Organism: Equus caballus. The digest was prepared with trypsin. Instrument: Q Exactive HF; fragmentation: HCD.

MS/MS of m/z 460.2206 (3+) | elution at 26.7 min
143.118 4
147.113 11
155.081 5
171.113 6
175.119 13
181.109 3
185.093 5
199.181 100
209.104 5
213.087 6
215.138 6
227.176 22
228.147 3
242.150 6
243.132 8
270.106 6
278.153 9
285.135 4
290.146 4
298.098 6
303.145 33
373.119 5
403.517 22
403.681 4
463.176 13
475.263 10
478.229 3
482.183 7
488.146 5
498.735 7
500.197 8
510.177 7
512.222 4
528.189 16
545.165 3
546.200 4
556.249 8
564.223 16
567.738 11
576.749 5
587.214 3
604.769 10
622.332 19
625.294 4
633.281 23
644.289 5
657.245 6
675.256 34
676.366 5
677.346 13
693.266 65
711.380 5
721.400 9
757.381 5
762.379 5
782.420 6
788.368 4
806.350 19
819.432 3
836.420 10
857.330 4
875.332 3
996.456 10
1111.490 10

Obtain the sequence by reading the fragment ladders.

Neutral precursor mass: 1377.640 Da, from m/z 460.2206 at charge 3+.

y series, read from the C-terminus, beginning at water plus a proton (19.018):
y1 175.119: +156.101 = R
y2 290.146: +115.027 = D
y3 475.263: +185.117 = K(+57.02)
y4 622.332: +147.069 = F
y5 721.400: +99.068 = V
y6 836.420: +115.020 = D
y7 996.456: +160.036 = C(+57.02)
y8 1111.490: +115.034 = D
How far from the last y ion to MH+? 267.16 = a stretch of undetermined residues

These singly charged ions give only part of the sequence: (267.16 Da)DC[Carbamidomethyl]DVFK[Carbamidomethyl]DR.

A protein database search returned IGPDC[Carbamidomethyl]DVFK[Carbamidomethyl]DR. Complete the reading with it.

The gap of 267.16 is IGP, calculated 267.158.
Total: 1377.635 Da calculated, 1377.640 Da from the precursor.

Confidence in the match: 0.90
Fragment annotation: [(143.118, "a2+"), (171.113, "b2+"), (175.119, "y1+"), (290.146, "y2+"), (373.119, "int. PDC[Carbamidomethyl]"), (403.517, "y9+++"), (475.263, "y3+"), (488.146, "int. PDC[Carbamidomethyl]D"), (498.735, "y7++"), (556.249, "y8++"), (587.214, "int. PDC[Carbamidomethyl]DV"), (604.769, "y9++"), (622.332, "y4+"), (633.281, "y10++"), (721.400, "y5+"), (836.420, "y6+"), (996.456, "y7+"), (1111.490, "y8+")]